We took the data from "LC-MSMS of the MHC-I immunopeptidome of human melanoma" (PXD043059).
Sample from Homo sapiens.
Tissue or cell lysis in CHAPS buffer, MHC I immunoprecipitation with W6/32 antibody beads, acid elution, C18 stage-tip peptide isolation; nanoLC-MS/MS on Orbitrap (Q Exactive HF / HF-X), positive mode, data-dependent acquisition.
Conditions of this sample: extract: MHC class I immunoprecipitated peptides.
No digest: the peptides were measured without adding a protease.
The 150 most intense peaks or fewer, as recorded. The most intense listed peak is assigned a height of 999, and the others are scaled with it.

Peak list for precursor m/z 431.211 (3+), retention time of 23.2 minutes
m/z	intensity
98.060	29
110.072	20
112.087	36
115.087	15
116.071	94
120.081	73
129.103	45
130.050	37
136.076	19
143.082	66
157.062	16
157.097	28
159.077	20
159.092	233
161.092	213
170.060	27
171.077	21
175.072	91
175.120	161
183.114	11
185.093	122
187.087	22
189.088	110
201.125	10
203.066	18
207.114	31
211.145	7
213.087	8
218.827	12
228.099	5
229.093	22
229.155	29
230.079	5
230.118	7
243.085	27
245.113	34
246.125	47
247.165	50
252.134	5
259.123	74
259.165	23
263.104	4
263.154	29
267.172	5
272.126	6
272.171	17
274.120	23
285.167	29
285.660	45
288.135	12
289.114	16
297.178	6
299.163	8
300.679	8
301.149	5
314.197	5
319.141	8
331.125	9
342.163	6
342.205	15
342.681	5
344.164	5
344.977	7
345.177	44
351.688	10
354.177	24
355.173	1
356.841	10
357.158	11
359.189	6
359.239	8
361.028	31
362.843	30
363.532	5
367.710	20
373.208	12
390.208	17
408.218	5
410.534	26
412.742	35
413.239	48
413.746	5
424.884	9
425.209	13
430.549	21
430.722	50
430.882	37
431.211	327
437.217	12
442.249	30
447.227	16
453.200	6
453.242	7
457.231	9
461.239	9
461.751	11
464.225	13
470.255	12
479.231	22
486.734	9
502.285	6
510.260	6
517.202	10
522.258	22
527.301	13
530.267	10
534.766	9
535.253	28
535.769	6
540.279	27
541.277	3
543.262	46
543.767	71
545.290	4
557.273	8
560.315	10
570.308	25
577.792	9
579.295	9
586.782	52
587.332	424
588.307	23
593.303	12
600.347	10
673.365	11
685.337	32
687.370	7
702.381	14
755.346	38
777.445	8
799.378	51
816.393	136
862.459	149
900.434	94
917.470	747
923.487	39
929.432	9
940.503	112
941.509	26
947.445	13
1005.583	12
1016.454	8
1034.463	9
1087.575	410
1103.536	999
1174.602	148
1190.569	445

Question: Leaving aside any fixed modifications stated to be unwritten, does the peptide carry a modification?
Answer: Nope.

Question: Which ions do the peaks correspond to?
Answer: 175.120 is y1+ +R, 587.332 is y5+, 351.688 is y6++ +D, 917.470 is y8+ +TN, 1103.536 is y9+ +W, 1190.569 is y10+ +S, 189.088 is b2+ +TS, 314.197 is y2-NH3+, 442.249 is y4-NH3+, 570.308 is y5-NH3+, 285.660 is y5-NH3++, 685.337 is y6-NH3+, 342.681 is y6-H2O++, 799.378 is y7-NH3+, 900.434 is y8-NH3+, 543.262 is y9-H2O++, 543.767 is y9-NH3++, 586.782 is y10-H2O++, 171.077 is b2-H2O+, 357.158 is b3-H2O+, 161.092 is a2+, 425.209 is precursor-H2O+++, 431.211 is precursor+++, 230.079 is internal ND, 246.125 is internal SW-CO, 274.120 is internal SW, 285.167 is internal GAR, 288.135 is internal WT, 331.125 is internal TND, 517.202 is internal WTND, 112.087 is imm(R-NH3), 159.092 is imm(W)

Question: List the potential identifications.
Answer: {"TSWTNDQGARR": "99%"}

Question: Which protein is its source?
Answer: Zinc finger CCCH-type antiviral protein 1 (ZC3HAV1, Q7Z2W4), residues 363 to 373.